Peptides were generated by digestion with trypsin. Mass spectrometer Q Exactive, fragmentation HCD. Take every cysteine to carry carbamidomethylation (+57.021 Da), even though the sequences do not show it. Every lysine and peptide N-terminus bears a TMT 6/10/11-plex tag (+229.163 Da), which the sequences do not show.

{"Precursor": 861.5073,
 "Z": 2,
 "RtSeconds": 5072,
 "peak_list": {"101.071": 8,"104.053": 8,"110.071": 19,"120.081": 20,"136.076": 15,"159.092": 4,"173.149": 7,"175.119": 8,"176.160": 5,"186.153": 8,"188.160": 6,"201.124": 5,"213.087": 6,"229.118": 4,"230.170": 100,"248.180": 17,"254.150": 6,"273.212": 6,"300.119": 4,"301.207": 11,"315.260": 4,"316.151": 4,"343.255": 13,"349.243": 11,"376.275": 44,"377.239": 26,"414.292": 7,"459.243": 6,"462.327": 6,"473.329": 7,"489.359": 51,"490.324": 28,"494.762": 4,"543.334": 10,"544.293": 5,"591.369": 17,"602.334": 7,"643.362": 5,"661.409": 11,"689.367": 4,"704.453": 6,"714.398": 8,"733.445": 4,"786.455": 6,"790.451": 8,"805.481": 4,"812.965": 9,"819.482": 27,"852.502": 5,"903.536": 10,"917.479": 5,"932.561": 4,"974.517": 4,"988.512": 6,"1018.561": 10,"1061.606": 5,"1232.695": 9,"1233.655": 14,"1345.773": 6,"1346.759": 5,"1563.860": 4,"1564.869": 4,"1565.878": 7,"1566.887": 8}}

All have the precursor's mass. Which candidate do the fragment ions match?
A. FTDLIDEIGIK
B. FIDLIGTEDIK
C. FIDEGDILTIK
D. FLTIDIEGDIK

It is D, FLTIDIEGDIK. A count of matched b and y ions gives 8 for A, 8 for B, 8 for C and 16 for D.

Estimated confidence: 99%
Labelled peaks: 230.170 is tag ion, 489.359 is y(2), 376.275 is y(1), 490.324 is b(2), 819.482 is b(5), 377.239 is b(1), 120.081 is imm F, 591.369 is b(3), 1233.655 is b(9), 349.243 is a(1), 661.409 is y(4), 1018.561 is y(7), 903.536 is y(6), 1232.695 is y(9), 790.451 is y(5), 704.453 is b(4), 462.327 is a(2), 1345.773 is y(10), 201.124 is internal ID-CO, 1061.606 is b(7), 852.502 is p-H2O++, 229.118 is internal ID, 932.561 is b(6)